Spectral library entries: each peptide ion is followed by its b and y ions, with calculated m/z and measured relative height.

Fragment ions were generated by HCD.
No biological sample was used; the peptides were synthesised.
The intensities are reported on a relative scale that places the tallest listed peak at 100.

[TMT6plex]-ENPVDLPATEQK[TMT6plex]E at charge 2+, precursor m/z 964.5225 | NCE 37
359.213 70 b_1
473.256 82 b_2
505.318 23 y_2
516.282 2 y_7++
570.308 16 b_3
633.377 21 y_3
669.377 13 b_4
762.419 9 y_4
784.404 100 b_5
785.420 37 y_12++
863.467 11 y_5
890.996 3 b_12++
897.488 22 b_6
934.504 6 y_6
994.541 1 b_7
1031.557 46 y_7
1065.578 2 b_8
1144.641 21 y_8
1259.668 7 y_9
1295.668 1 b_10
1358.736 1 y_10
1455.789 5 y_11

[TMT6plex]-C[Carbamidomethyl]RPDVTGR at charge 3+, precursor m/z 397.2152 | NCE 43
175.119 100 y_1
232.140 63 y_2
274.145 16 y_5++
322.181 11 b_3++
322.672 3 y_6++
333.188 98 y_3
379.694 28 b_4++
390.201 22 b_1
429.229 5 b_5++
432.257 43 y_4
479.753 3 b_6++
546.302 40 b_2
643.355 86 b_3
758.382 3 b_4

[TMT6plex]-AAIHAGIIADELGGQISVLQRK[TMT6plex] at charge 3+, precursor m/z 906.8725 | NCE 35
301.207 37 b_1
311.697 16 b_4++
347.216 11 b_5++
372.244 84 b_2
375.727 79 b_6++
376.276 100 y_1
432.269 53 b_7++
485.328 74 b_3
488.811 16 b_8++
536.856 16 y_7++
581.843 32 b_10++
622.387 42 b_4
629.396 11 y_9++
646.364 42 b_11++
693.424 26 b_5
702.906 11 b_12++
714.448 16 y_11++
750.446 26 b_6
778.970 32 y_12++
823.957 11 b_15++
836.483 11 y_13++
863.530 16 b_7
872.002 16 y_14++
928.544 21 y_15++
959.620 21 y_6
976.614 11 b_8
1013.597 32 y_17++
1049.115 21 y_18++
1117.645 26 y_19++
1162.678 16 b_10
1257.784 16 y_9
1314.806 37 y_10
1427.890 21 y_11
1556.932 11 y_12
1742.996 21 y_14

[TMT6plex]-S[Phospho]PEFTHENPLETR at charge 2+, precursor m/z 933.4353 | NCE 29
175.119 19 y_1
276.167 48 y_2
397.169 100 b_1
405.209 7 y_3
615.346 25 y_5
623.264 10 b_3
626.266 6 b_8++
729.389 34 y_6
735.355 13 y_12++
770.332 5 b_4
858.432 12 y_7
995.490 20 y_8
1096.538 15 y_9
1137.482 3 b_7
1243.607 17 y_10
1251.524 5 b_8
1469.702 76 y_12

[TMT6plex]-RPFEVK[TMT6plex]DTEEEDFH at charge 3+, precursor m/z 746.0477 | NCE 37
156.077 100 y_1
303.145 25 y_2
380.221 1 b_4++
386.271 18 b_1
418.172 5 y_3
547.215 2 y_4
608.384 4 b_6++
665.898 28 b_7++
676.257 1 y_5
716.422 2 b_8++
759.435 5 b_4
780.943 8 b_9++
845.464 9 b_10++
906.348 2 y_7
909.986 9 b_11++
925.936 2 y_13++
967.499 73 b_12++
1041.033 7 b_13++

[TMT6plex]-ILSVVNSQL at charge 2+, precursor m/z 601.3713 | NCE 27
132.102 2 y_1
260.160 17 y_2
343.254 3 b_1
347.193 11 y_3
456.338 6 b_2
461.235 5 y_4
543.370 12 b_3
560.304 2 y_5
642.439 93 b_4
741.507 100 b_5
855.550 52 b_6
942.582 26 b_7
1070.641 3 b_8

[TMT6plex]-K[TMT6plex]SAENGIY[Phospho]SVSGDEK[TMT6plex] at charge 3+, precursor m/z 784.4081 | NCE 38
294.218 6 b_1++
337.734 9 b_2++
373.252 13 b_3++
376.276 42 y_1
437.774 34 b_4++
494.795 32 b_5++
505.318 68 y_2
523.306 90 b_6++
579.848 48 b_7++
587.428 11 b_1
620.345 16 y_3
674.460 2 b_2
677.367 49 y_4
701.363 24 b_8++
744.879 17 b_9++
764.399 100 y_5
794.413 5 b_10++
863.467 16 y_6
874.540 9 b_4
950.499 25 y_7
988.583 8 b_5
1045.604 9 b_6
1158.688 4 b_7
1193.529 11 y_8
1363.634 8 y_10